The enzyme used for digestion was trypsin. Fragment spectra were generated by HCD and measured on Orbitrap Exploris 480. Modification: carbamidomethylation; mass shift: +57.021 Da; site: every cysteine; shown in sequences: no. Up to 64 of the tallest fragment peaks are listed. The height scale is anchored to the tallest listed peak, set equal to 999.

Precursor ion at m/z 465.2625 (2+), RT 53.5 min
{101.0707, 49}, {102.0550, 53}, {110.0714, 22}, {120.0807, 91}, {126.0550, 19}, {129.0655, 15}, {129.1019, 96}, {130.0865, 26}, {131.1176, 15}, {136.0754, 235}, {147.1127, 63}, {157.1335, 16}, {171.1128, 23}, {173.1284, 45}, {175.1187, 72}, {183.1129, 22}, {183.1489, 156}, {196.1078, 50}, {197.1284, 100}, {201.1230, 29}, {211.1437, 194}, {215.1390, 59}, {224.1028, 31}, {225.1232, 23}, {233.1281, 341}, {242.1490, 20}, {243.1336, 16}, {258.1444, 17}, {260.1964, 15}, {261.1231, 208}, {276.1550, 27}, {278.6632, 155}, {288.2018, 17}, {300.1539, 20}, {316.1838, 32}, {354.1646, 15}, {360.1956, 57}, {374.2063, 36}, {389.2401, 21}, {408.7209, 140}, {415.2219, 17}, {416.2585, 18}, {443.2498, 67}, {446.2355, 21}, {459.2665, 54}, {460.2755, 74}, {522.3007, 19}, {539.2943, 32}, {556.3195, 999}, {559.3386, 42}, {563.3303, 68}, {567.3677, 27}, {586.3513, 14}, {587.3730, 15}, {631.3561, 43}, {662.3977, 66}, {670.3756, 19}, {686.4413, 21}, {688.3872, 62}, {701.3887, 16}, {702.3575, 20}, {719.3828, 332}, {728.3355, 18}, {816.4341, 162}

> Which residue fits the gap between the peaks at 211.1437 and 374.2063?
Here the gap is 163.0626, a match for tyrosine (Y) with its residue mass of 163.0633.

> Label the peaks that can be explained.
y1 (175.1187), y2 (288.2018), y4 (459.2665), y5 (556.3195), y5 2+ (278.6632), y6 (719.3828), y6 2+ (360.1956), y7 (816.4341), y7 2+ (408.7209), b2 (211.1437), b3 (374.2063), y5-NH3 (539.2943), y6-NH3 (702.3575), a2 (183.1489), int. PY-CO (233.1281), int. PY (261.1231), Y immonium (136.0754)

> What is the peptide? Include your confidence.
LPYPGNIR
Match confidence: high, 99%

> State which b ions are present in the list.
b2 and b3.